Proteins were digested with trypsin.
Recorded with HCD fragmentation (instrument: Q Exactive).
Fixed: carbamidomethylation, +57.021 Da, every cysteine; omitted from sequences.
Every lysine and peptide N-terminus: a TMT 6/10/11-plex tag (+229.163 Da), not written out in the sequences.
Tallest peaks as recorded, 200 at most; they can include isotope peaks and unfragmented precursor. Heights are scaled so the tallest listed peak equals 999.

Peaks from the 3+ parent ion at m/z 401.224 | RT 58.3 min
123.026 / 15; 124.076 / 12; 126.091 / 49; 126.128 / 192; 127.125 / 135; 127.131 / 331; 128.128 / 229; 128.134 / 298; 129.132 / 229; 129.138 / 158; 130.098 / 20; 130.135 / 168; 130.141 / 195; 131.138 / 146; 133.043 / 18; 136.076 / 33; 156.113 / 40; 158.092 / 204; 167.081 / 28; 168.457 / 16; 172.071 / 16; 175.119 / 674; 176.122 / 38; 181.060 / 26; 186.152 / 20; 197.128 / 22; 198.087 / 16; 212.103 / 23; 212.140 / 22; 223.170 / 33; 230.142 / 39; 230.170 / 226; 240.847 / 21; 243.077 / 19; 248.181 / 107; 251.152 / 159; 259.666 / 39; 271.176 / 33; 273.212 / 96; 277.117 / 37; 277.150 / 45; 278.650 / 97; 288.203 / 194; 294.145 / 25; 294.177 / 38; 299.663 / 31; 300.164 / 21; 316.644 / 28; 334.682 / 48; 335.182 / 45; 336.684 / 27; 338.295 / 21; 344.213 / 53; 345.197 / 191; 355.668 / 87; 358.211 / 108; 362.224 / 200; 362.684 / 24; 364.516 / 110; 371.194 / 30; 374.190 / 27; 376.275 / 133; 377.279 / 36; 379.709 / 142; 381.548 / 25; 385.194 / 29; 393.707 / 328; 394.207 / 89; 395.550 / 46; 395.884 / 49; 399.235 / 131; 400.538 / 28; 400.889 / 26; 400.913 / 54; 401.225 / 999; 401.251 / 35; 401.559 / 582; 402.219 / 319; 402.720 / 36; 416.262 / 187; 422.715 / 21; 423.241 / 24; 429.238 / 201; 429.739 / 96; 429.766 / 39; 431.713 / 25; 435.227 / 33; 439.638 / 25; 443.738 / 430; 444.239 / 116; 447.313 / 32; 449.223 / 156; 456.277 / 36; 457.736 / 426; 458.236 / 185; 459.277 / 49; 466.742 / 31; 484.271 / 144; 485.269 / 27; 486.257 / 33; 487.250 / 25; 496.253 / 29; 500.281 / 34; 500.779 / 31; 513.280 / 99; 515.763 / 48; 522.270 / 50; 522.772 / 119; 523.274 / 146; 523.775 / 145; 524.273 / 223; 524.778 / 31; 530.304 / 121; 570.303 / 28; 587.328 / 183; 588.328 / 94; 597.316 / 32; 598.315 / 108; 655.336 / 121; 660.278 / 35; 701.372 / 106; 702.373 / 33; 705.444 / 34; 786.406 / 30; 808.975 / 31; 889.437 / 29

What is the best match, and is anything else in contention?
#1 DRNGNQLR (almost certain)

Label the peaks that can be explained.
126.128 tag reporter, 127.125 tag reporter, 127.131 tag reporter, 128.128 tag reporter, 128.134 tag reporter, 129.132 tag reporter, 129.138 tag reporter, 130.135 tag reporter, 130.141 tag reporter, 131.138 tag reporter, 158.092 y1-NH3, 172.071 int. NG, 175.119 y1, 176.122 y1 iso1, 230.170 tag ion, 251.152 b2 2+, 271.176 y2-NH3, 288.203 y2, 299.663 b3-NH3 2+, 300.164 b3-NH3 2+ iso1, 336.684 b4 2+, 345.197 b1, 385.194 b5-NH3 2+, 393.707 b5 2+, 394.207 b5 2+ iso1, 395.550 parent-NH3 3+, 395.884 parent-NH3 3+ iso1, 399.235 y3-NH3, 401.225 parent 3+, 401.559 parent 3+ iso1, 416.262 y3, 429.238 y7 2+, 429.739 y7 2+ iso1, 449.223 b6-NH3 2+, 457.736 b6 2+, 458.236 b6 2+ iso1, 484.271 b2-NH3, 513.280 y4-NH3, 530.304 y4, 570.303 y5-NH3, 587.328 y5, 588.328 y5 iso1, 598.315 b3-NH3, 655.336 b4-NH3, 701.372 y6, 702.373 y6 iso1, 786.406 b5

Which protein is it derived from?
Rho guanine nucleotide exchange factor 2 (ARHGEF2, Q92974), residues 725 to 732.

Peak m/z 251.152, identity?
The ion b2 2+ gives the peak at m/z 251.152; it corresponds to the first 2 residues (DR), charge 2+.